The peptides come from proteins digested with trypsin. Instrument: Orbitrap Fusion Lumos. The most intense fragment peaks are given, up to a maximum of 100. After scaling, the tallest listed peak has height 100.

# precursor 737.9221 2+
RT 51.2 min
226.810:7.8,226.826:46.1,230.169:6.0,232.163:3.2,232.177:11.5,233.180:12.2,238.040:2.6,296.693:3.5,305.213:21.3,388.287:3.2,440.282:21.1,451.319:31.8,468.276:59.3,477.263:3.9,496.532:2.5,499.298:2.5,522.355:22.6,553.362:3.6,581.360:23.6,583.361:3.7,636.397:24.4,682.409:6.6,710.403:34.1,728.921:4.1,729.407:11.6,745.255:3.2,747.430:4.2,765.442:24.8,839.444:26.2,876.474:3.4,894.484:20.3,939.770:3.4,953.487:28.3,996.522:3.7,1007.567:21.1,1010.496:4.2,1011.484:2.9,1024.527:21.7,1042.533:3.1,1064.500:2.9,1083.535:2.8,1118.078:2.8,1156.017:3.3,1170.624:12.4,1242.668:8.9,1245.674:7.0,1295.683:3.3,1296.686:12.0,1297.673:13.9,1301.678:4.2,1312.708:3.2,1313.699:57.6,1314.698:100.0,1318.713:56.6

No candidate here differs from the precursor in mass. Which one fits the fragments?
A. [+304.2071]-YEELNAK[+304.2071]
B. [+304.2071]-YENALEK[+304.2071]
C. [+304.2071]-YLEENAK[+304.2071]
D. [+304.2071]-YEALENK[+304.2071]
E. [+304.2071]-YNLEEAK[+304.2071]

C, sequence [+304.2071]-YLEENAK[+304.2071].

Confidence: 99%
Peak identities: intact tag = 305.213; a(1) = 440.282; y(1) = 451.319; b(1) = 468.276; y(2) = 522.355; a(2) = 553.362; b(2) = 581.360; y(3) = 636.397; a(3) = 682.409; b(3) = 710.403; parent-H2O²⁺ = 728.921; parent-NH3²⁺ = 729.407; y(4)-H2O = 747.430; y(4) = 765.442; b(4) = 839.444; y(5)-H2O = 876.474; y(5) = 894.484; b(5) = 953.487; y(6) = 1007.567; b(6) = 1024.527